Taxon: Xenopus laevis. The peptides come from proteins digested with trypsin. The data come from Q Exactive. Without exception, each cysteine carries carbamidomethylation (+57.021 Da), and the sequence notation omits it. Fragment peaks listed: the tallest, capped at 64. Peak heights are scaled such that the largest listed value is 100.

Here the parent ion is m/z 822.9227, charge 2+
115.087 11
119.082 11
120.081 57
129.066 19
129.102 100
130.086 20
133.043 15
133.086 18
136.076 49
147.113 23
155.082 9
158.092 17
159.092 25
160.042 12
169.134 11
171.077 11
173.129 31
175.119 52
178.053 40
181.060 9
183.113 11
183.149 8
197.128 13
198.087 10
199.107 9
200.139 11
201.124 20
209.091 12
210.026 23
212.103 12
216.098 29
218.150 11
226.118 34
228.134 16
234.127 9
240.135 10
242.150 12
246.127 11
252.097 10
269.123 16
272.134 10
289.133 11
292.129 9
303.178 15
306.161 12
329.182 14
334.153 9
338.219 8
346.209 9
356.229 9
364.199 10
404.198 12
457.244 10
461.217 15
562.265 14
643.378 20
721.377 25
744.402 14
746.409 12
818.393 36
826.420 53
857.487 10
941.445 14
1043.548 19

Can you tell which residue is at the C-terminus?
Arginine, i.e. R.

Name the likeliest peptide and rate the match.
SLQCLGEIIQAEQR (prob. 99%)

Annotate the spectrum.
C(cam) immonium = 133.043, y1-17 = 158.092, a2 = 173.129, y1 = 175.119, b2-18 = 183.113, b2 = 201.124, y2 = 303.178, b3 = 329.182, y6 = 744.402, y7 = 857.487, y9 = 1043.548

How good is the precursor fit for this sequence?
Theoretical m/z = 822.9223, thus error = +0.5 ppm.